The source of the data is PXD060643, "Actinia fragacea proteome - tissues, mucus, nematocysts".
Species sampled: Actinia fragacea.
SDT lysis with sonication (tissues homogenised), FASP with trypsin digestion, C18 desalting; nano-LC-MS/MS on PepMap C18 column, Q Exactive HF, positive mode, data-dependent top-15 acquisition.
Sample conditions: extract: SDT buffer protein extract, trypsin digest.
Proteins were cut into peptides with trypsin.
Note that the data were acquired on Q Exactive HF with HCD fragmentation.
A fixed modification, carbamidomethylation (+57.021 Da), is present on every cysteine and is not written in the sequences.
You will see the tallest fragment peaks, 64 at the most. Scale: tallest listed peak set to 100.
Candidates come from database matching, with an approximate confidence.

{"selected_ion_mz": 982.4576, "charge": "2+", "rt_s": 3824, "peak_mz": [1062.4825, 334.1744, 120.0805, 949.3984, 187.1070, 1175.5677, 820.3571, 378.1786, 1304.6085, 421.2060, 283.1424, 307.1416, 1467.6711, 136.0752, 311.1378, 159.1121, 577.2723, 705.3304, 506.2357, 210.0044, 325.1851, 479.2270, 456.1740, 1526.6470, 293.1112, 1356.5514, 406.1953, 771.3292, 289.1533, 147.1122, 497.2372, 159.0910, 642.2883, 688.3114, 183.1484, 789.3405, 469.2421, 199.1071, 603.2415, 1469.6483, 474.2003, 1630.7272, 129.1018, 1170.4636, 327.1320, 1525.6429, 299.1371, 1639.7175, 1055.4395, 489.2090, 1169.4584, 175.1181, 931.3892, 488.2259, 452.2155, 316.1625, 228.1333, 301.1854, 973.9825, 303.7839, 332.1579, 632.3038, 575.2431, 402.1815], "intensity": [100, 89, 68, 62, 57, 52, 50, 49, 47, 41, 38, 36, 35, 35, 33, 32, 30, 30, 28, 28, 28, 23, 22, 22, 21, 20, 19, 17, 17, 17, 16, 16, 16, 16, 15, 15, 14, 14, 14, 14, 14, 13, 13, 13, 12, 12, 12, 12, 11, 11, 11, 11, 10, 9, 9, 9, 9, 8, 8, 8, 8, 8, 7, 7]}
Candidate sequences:
- SVFYYEILEDQAQACK	99%
Molecular formula: C88H130N20O29S; Calculated mass: 1962.9033 Da; Precursor error: -1.4 ppm; Backbone bonds with an ion: 14 of 15; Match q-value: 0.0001; Protein match: 14-3-3-like protein 2 (LOC116286467, A0A6P8H7Y1); Precursor neutral mass: 1962.901 Da; Residues whose order the peaks leave open: S1-V2
Labelled peaks:
ion	m/z
y9	1062.4825
b3	334.1744
F immonium	120.0805
y8	949.3984
b2	187.1070
y10	1175.5677
y7	820.3571
y3	378.1786
y11	1304.6085
FY-CO internal	283.1424
y2	307.1416
y12	1467.6711
Y immonium	136.0752
FY internal	311.1378
a2	159.1121
y5	577.2723
y6	705.3304
y4	506.2357
b4-H2O	479.2270
YYE internal	456.1740
YE internal	293.1112
YEI internal	406.1953
b6-H2O	771.3292
y1	147.1122
b4	497.2372
b5-H2O	642.2883
y6-NH3	688.3114
b6	789.3405
a4	469.2421
FYYE internal	603.2415
FYY internal	474.2003
y13	1630.7272
y1-H2O	129.1018
YY internal	327.1320
YY-CO internal	299.1371
y4-NH3	489.2090
y8-H2O	931.3892
y4-H2O	488.2259
b3-H2O	316.1625